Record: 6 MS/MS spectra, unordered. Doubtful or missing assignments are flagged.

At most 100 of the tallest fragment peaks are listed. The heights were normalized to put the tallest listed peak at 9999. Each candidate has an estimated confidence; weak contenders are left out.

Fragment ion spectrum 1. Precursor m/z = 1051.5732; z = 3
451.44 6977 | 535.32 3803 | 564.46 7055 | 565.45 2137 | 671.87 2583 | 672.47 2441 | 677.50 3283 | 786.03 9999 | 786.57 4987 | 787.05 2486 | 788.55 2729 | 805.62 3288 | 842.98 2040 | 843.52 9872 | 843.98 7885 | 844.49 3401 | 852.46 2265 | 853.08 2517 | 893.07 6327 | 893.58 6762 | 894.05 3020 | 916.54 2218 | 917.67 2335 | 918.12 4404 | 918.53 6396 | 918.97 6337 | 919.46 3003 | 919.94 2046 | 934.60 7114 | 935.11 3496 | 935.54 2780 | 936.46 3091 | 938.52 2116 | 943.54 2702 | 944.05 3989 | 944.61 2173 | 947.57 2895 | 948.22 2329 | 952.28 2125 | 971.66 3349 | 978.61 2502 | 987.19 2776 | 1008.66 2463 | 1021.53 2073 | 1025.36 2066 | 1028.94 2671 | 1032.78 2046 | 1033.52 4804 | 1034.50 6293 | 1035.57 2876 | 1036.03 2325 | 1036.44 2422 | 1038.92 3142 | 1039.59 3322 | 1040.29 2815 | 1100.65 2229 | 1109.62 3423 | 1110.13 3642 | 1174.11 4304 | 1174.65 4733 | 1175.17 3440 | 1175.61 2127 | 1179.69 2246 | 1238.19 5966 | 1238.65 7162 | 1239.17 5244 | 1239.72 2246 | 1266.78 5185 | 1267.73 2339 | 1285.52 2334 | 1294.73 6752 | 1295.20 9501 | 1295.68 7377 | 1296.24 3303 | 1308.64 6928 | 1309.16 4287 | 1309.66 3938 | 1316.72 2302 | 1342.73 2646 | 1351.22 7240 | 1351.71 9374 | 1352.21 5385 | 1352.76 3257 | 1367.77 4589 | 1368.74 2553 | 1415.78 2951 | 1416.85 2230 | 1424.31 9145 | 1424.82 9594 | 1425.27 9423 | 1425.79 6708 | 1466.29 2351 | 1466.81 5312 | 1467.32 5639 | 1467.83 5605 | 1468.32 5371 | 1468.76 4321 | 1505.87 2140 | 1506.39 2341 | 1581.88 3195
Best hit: (itraq8)-SEFK(itraq8)LELDDVTSNMEQIIK(itraq8) via the M+1 peak, 75%
Identified fragments:
ion	m/z
y1+	451.44
y2+	564.46
y3+	677.50
y4+	805.62
y5+	934.60
y7+	1179.69
y8+	1266.78
y9+	1367.77
y10+	1466.81
y11+	1581.88
y17++	1316.72
b4+	1100.65
b6++	671.87
b8++	786.03
b9++	843.52
b10++	893.07
b11++	943.54
b12++	987.19
b14++	1109.62
b15++	1174.11
b16++	1238.19
b17++	1294.73
b18++	1351.71
y4-NH3+	788.55
y5-NH3+	917.67
y2+ 13C	565.45
y8+ 13C	1267.73
y9+ 13C	1368.74

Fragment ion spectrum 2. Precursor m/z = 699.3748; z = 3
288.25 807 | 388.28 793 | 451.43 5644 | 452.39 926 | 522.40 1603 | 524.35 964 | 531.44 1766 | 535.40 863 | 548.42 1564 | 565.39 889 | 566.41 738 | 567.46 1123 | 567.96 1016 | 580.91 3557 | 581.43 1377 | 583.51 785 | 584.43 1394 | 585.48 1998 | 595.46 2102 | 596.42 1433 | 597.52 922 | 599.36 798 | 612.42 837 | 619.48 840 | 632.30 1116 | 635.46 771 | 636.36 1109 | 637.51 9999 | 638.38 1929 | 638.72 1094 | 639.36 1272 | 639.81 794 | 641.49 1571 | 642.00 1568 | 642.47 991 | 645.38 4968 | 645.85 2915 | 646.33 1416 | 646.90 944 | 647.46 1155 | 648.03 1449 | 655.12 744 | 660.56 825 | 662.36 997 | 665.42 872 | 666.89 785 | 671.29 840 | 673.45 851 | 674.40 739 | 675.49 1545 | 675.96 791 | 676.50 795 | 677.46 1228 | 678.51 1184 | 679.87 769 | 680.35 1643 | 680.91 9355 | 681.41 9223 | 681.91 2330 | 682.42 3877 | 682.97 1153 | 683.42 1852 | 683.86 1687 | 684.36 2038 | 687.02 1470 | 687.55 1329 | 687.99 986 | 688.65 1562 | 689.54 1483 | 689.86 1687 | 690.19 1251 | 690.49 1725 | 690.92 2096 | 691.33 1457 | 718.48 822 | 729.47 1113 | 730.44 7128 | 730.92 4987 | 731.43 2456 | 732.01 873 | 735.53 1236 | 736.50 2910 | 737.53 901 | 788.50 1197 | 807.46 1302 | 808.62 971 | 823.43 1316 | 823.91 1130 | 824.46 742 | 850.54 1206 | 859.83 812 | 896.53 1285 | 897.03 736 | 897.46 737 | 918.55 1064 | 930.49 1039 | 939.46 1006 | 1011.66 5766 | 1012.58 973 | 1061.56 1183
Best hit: (itraq8)-LQDAEEAVEAVN(deam)AK(itraq8), 85%
Theoretical neutral mass: 2095.1258 Da
Identified fragments:
ion	m/z
y1+	451.43
y2+	522.40
y3+	637.51
y4+	736.50
y5+	807.46
b7+	1061.56
b7++	531.44
b8++	580.91
b9++	645.38
b10++	680.91
b11++	730.44
y11++ or y4-H2O+	718.48
y1+ 13C	452.39
y3+ 13C	638.38
y4+ 13C	737.53

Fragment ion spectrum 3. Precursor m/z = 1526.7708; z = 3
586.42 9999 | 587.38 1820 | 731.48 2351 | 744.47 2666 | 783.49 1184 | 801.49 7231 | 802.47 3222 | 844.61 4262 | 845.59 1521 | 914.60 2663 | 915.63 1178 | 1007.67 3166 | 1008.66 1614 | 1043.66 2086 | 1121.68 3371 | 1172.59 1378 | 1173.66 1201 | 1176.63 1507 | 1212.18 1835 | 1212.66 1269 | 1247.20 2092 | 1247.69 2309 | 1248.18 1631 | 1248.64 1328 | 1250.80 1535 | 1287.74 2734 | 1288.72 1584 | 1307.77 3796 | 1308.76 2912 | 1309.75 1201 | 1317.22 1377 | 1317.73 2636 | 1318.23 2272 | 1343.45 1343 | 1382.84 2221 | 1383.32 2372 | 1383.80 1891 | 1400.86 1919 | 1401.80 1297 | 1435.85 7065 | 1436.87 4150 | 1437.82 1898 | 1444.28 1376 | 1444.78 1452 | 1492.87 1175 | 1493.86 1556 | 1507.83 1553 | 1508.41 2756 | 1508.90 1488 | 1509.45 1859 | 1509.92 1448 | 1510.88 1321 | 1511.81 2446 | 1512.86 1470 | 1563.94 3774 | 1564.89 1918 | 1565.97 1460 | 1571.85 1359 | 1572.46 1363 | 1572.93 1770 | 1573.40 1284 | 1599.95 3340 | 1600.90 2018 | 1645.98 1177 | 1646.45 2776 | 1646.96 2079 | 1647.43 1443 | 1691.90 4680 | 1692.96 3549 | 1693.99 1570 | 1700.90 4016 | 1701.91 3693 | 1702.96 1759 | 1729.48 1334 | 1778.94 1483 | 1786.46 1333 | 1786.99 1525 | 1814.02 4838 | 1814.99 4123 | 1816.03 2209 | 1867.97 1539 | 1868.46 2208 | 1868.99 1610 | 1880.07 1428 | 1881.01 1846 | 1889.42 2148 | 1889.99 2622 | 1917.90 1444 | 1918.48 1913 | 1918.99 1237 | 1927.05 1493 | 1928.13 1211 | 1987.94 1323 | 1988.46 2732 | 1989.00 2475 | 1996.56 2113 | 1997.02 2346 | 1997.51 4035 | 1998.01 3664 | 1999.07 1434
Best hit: (itraq8)-QGQIIYNWQGAQSTQ(deam)DEVAASAILTAQLDEELGGTPVQSR, 45%; or (itraq8)-QGQIIYNWQGAQ(deam)STQDEVAASAILTAQLDEELGGTPVQSR, 20%; or (itraq8)-QGQIIYNWQ(deam)GAQSTQDEVAASAILTAQLDEELGGTPVQSR, 15%; or (itraq8)-QGQIIYNWQGAQSTQDEVAASAILTAQLDEELGGTPVQSR via the M+1 peak, 10%
Identified fragments for the leading candidate:
ion	m/z
y5+	586.42
y7+	744.47
y8+	801.49
y9+	914.60
y10+	1043.66
y11+	1172.59
y12+	1287.74
y15+	1599.95
y16+	1700.90
y17+	1814.02
y18+	1927.05
y19+	1998.01
y28++	1444.28
y29++	1508.41
y31++	1572.46
y33++	1729.48
y34++	1786.46
y35++	1867.97
b4+	731.48
b5+	844.61
b6+	1007.67
b7+	1121.68
b8+	1307.77
b9+	1435.85
b10+	1492.87
b11+	1563.94
b12+	1691.90
b13+	1778.94
b14+	1880.07
b20++	1247.69
b23++	1383.32
b28++	1646.45
b35++	1997.02
y8-H2O+	783.49
y14-NH3+	1511.81
b22-H2O++	1317.73
y13+ or y27++	1400.86
y5+ 13C	587.38
y8+ 13C	802.47
b5+ 13C	845.59
y9+ 13C	915.63
b6+ 13C	1008.66
y11+ 13C	1173.66
y12+ 13C	1288.72
b8+ 13C	1308.76
b9+ 13C	1436.87
y14-NH3+ 13C	1512.86
b11+ 13C	1564.89
y15+ 13C	1600.90
b12+ 13C	1692.96
y16+ 13C	1701.91
y17+ 13C	1814.99
y18+ 13C	1928.13
y19+ 13C	1999.07

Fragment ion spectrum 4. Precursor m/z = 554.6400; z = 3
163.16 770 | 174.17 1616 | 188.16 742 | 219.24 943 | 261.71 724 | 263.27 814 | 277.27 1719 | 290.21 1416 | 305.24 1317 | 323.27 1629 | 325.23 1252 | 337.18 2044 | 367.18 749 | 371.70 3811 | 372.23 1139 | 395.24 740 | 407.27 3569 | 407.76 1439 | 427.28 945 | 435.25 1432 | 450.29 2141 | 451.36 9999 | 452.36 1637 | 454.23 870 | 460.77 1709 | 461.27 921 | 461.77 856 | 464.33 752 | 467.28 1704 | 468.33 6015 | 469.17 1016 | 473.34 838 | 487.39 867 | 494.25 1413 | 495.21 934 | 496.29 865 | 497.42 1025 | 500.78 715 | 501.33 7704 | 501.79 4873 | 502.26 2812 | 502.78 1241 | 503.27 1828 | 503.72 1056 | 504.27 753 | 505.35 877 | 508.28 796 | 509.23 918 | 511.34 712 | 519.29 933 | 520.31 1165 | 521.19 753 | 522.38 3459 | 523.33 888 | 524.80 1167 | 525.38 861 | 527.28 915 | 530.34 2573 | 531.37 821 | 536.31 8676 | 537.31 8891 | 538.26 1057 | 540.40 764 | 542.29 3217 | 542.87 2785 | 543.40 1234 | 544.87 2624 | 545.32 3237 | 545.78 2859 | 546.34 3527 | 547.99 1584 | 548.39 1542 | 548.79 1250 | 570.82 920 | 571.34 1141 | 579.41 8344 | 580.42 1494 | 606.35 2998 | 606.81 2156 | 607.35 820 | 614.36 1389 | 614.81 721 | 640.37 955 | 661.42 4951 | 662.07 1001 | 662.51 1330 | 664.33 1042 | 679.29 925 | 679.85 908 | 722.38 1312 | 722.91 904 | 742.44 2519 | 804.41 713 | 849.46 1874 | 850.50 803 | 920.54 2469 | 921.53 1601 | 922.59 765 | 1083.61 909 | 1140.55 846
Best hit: YSALILGMAYGAK(itraq8), 99%
Theoretical neutral mass: 1660.9165 Da
Identified fragments:
ion	m/z
y1+	451.36
y2+	522.38
y2++	261.71
y3+	579.41
y4+	742.44
y4++	371.70
y7++	501.33
y9++	614.36
b4+	435.25
b5+	548.39
b6+	661.42
b8+	849.46
b9+	920.54
b9++	460.77
b10+	1083.61
b10++	542.29
b11+	1140.55
b11++	570.82
b12++	606.35
y2-NH3+	505.35
b5-H2O+	530.34
a5+	520.31
y5++ or a4+	407.27
y1+ 13C	452.36
y2+ 13C	523.33
b5-H2O+ 13C	531.37
y3+ 13C	580.42
b8+ 13C	850.50
b9+ 13C	921.53

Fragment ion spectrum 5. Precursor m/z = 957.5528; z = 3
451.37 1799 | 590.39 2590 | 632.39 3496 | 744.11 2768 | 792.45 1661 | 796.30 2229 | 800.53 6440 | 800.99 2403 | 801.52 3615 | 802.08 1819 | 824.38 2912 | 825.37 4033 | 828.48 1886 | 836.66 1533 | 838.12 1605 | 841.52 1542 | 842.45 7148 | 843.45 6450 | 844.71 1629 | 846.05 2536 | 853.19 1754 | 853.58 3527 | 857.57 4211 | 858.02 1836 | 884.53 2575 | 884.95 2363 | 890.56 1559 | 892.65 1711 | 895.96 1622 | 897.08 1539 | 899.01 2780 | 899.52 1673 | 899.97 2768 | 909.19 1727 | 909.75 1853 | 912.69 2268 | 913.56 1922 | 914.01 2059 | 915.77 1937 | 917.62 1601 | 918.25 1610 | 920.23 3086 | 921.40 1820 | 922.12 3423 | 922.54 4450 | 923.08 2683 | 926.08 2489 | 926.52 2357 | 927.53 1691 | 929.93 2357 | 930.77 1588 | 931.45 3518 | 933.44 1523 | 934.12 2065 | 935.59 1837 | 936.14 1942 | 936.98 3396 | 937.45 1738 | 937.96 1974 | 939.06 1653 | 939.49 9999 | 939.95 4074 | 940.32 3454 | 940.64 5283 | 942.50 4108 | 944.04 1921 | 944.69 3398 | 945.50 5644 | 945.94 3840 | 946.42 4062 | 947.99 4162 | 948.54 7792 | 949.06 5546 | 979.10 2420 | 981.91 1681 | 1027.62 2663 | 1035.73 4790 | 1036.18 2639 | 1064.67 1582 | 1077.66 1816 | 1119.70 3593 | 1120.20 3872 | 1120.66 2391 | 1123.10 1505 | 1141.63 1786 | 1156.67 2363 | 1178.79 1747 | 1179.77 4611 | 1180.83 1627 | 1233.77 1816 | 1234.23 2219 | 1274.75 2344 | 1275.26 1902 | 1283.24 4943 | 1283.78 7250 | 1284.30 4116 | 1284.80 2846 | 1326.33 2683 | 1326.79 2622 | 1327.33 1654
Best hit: (itraq8)-VIDK(itraq8)DGIHNLENITFTK(itraq8) via the M+1 peak, 85%
Theoretical neutral mass: 2868.6477 Da
Identified fragments:
ion	m/z
y1+	451.37
y4+	800.53
y6+	1027.62
y7+	1156.67
y12++	846.05
y14++	1119.70
y16++	1233.77
b3+	632.39
b4+	1064.67
b5+	1179.77
b5++	590.39
b8++	744.11
b9++	800.99
b10++	857.57
b11++	922.12
b12++	979.10
b13++	1035.73
b5+ 13C	1180.83

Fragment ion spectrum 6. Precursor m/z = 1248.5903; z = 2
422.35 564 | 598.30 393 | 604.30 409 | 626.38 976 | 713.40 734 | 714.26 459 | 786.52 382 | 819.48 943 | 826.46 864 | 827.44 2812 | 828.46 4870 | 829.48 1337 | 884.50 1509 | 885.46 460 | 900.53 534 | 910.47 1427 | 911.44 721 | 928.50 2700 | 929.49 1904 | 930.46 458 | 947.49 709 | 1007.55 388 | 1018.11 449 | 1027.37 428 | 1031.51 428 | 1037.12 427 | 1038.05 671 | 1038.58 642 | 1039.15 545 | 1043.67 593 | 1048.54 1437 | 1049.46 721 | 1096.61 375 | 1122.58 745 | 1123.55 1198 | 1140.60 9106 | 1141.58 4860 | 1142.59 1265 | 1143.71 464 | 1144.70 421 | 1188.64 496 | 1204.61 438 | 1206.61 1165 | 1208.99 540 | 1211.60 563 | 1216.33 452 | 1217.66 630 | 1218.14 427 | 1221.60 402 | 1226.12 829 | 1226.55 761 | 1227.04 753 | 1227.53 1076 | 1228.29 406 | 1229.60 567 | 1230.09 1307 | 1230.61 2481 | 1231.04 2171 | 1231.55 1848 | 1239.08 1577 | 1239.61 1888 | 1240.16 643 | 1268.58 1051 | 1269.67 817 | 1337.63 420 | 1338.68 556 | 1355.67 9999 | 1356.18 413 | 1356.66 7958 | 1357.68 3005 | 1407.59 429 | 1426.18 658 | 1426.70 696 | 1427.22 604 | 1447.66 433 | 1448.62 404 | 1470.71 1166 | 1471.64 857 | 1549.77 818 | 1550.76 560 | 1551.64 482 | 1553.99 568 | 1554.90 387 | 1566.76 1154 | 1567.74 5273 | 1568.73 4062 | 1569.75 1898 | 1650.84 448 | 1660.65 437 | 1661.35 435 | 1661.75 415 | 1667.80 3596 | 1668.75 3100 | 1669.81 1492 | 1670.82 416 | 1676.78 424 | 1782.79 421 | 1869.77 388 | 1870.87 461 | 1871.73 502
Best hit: (itraq8)-SSFSNTPN(deam)SGYTQSQFNAPR via the M+1 peak, 90%
Theoretical neutral mass: 2494.1667 Da
Identified fragments:
ion	m/z
y5+	604.30
y7+	819.48
y8+	947.49
y9+	1048.54
y10+	1211.60
y11+	1268.58
y12+	1355.67
y13+	1470.71
y14+	1567.74
y15+	1668.75
y16+	1782.79
y17+	1869.77
b3+	626.38
b4+	713.40
b5+	827.44
b6+	928.50
b8+	1140.60
b9+	1227.53
b11+	1447.66
b13+	1676.78
y9-NH3+	1031.51
y12-H2O+	1337.63
y12-NH3+	1338.68
y14-H2O+	1549.77
y15-H2O+	1650.84
b6-H2O+	910.47
b7-H2O+	1007.55
b8-H2O+	1122.58
b8-NH3+	1123.55
a3+	598.30
a6+	900.53
precursor-H2O++	1239.08
y9+ 13C	1049.46
b8+ 13C	1141.58
y11+ 13C	1269.67
b11+ 13C	1448.62
y13+ 13C	1471.64
y14+ 13C	1568.73
y15+ 13C	1669.81
y17+ 13C	1870.87

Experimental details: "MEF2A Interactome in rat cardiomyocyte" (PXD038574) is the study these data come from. Species: Rattus norvegicus. Anti-Flag magnetic bead IP, acidic elution, trypsin digestion, iTRAQ 6-plex labelling, pooled, C18 desalting and high-pH reversed-phase fractionation; nano-LC C18 on Orbitrap Fusion with SPS-MS3 quantification. The protease here was trypsin. Data were collected with CID fragmentation on Orbitrap Fusion. Fragment masses are of low resolution, good to about 0.5 m/z.